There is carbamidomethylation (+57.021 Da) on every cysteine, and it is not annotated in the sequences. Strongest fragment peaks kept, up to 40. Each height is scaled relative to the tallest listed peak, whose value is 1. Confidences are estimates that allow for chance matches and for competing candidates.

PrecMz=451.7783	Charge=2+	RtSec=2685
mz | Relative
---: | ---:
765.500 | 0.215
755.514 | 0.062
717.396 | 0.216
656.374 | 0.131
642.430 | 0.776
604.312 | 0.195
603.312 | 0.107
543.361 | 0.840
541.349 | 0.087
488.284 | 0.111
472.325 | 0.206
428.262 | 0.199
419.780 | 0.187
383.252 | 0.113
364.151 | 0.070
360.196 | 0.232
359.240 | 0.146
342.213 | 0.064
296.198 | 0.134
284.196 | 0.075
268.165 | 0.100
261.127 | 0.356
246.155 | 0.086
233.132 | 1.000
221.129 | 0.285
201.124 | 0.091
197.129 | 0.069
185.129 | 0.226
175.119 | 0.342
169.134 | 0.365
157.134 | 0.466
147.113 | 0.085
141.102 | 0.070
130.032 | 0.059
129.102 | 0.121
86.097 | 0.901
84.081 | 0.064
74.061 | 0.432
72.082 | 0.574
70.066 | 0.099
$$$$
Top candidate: M(ox)LVALLAR
Probability: 99%
PTMs: oxidation on M1 | Elemental formula: C40H75N11O10S | Theoretical neutral mass: 901.5419 Da | Precursor mass error: +0.2 ppm | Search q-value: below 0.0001 | Protein match: Probable transcriptional regulatory protein (FRAAL2159, Q0RNS8) | Protein positions: 43-50 | Taxon: Frankia alni | Precursor neutral mass: 901.542 Da | Residues whose order the peaks leave open: none
Labelled peaks: 72.082: V immonium, 86.097: L/I immonium, 157.134: int AL-CO, 175.119: y(1), 185.129: int AL, 197.129: b(2)-CH4SO, 233.132: a(2), 246.155: y(2), 261.127: b(2), 284.196: int LVA, 296.198: b(3)-CH4SO, 342.213: y(3)-NH3, 359.240: y(3), 360.196: b(3), 419.780: parent-CH4SO²⁺, 472.325: y(4), 543.361: y(5), 642.430: y(6), 755.514: y(7)
Probable co-eluting peptide: TFDIPGVR (2+), giving 364.151: b(3), 428.262: y(4), 541.349: y(5), 656.374: y(6)

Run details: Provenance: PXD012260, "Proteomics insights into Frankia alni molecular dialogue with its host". Sample organism: Frankia alni ACN14a. Recorded for this sample: strain: ACN14a. Proteolytic enzyme: trypsin. The instrument in this experiment was Q Exactive.